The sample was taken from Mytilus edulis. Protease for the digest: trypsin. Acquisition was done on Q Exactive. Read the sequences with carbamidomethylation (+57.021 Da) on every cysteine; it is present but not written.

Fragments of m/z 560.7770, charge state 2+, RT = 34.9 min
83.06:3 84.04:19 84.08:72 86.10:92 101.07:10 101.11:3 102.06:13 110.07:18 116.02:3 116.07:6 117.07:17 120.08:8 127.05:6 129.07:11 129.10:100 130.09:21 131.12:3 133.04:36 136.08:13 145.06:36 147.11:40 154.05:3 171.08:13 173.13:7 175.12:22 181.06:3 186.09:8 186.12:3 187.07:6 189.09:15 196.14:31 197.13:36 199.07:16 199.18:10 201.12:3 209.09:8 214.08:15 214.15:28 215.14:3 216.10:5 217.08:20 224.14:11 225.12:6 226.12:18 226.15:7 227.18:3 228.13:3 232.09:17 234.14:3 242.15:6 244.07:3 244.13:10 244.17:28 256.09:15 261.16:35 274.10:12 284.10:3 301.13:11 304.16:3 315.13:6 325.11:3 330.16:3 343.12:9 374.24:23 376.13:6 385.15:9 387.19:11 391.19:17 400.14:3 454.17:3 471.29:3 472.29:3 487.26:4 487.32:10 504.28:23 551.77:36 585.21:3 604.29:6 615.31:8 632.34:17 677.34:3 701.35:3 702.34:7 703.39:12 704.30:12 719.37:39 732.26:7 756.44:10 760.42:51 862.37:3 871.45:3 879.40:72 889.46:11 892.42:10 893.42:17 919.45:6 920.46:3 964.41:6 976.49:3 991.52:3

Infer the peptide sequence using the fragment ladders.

The precursor has m/z 560.7770 and charge 2+, which gives a neutral mass of 1119.539 Da.

y series (read from the C-terminus; start 19.018, water plus a proton):
y1 147.11: +128.09 = K
y2 261.16: +114.05 = N
y3 374.24: +113.08 = L/I
y4 487.32: +113.08 = L/I
y6 703.39: +216.07 = maybe D + T, or E + S; order not shown
y7 760.42: +57.03 = G
y8 889.46: +129.04 = E
y9 976.49: +87.03 = S
Step from the final y ion to the whole peptide (MH+): 144.06 = maybe G + S; order not shown

Reading from the N-terminal end, the b series starts at a proton (1.007):
b2 145.06: +144.05 = maybe G + S; order not shown
b3 232.09: +87.03 = S

Together the steps give <144.05>SEG<216.07>LLNK, with each open stretch written as its mass. L = Leu or Ile.

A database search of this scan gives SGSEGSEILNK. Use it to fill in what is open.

SG accounts for the 144.05 gap (calc. 144.053).
SE accounts for the 216.07 gap (calc. 216.075).
The peptide's calculated mass is 1119.541 Da.

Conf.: near certain
Assignments: 129.10 (y1-18); 86.10 (imm L/I); 84.08 (imm K-17); 760.42 (y7); 147.11 (y1); 551.77 (precursor-18^2); 145.06 (b2); 261.16 (y2); 374.24 (y3); 130.09 (y1-17); 84.04 (imm E-18); 117.07 (a2); 232.09 (b3); 214.08 (b3-18); 256.09 (internal GSE-18); 102.06 (imm E); 274.10 (internal GSE); 703.39 (y6); 889.46 (y8); 387.19 (internal GSEI); 244.13 (y2-17); 487.32 (y4); 343.12 (b4-18); 127.05 (b2-18); 976.49 (y9); 101.11 (imm K); 871.45 (y8-18); 400.14 (b5-18); 330.16 (internal SEI)